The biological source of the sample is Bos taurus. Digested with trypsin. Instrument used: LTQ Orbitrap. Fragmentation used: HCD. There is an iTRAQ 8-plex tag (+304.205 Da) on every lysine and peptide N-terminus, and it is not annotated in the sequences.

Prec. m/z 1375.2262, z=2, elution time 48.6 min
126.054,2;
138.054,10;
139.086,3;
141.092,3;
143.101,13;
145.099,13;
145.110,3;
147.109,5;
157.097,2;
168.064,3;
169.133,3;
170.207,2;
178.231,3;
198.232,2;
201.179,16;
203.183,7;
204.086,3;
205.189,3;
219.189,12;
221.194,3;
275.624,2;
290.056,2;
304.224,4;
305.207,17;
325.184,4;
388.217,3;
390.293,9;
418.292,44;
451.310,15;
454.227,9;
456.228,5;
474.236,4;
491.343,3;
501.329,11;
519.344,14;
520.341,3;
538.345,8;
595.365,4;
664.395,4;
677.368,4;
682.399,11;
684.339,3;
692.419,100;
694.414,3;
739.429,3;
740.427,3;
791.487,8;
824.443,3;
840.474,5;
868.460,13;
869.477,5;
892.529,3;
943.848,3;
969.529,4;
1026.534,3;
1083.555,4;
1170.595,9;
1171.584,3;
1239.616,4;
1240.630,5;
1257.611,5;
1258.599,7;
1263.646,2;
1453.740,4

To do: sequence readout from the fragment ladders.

Since the precursor at m/z 1375.2262 has charge 2+, its neutral mass is 2748.438 Da.

y ladder, read from the C-terminal end, beginning with water plus a proton (19.018):
y1 451.310: +432.292 = K(+304.21)
y2 538.345: +87.035 = S
y3 595.365: +57.020 = G
y4 692.419: +97.054 = P
y5 791.487: +99.068 = V
y6 892.529: +101.042 = T
From: last y ion; to: whole peptide (MH+); difference: 1856.92 = residues not identified by this step

b ladder, read from the N-terminal end, beginning with a proton (1.007):
b1 418.292: +417.285 = L/I with the terminal +304.21
b2 519.344: +101.052 = T
b3 682.399: +163.055 = Y
b4 739.429: +57.030 = G
b5 868.460: +129.031 = E
b7 1026.534: +158.074 = a gap that fits A + S, or G + T (order open)
b8 1083.555: +57.021 = G
b9 1170.595: +87.040 = S
b10 1257.611: +87.016 = S
b12 1453.740: +196.129 = a gap that fits P + V (order open)

The complement of y 892.529 lies 404.18 from b 1453.740: residues not identified by this step

Together the steps give LTYGE<158.074>GSS<196.129><404.18>TVPGSK, with each open stretch written as its mass. Read L as L or I.

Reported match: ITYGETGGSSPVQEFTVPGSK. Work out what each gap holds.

158.074: TG, 158.069 by calculation
196.129: PV, 196.121 by calculation
404.18: QEF, 404.170 by calculation
Whole peptide: calculated 2748.443 Da, measured 2748.438.

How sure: near certain, 99%
Fragment annotation: {"451.31": "y1", "538.35": "y2", "595.37": "y3", "692.42": "y4", "791.49": "y5", "892.53": "y6", "418.29": "b1", "519.34": "b2", "682.40": "b3", "739.43": "b4", "868.46": "b5", "969.53": "b6", "1026.53": "b7", "1083.56": "b8", "1170.60": "b9", "1257.61": "b10", "1453.74": "b12", "520.34": "y2-H2O", "501.33": "b2-H2O", "664.40": "b3-H2O", "1239.62": "b10-H2O", "390.29": "a1", "491.34": "a2", "840.47": "a5", "325.18": "int PVQ", "454.23": "int PVQE", "1240.63": "b10-H2O 13C"}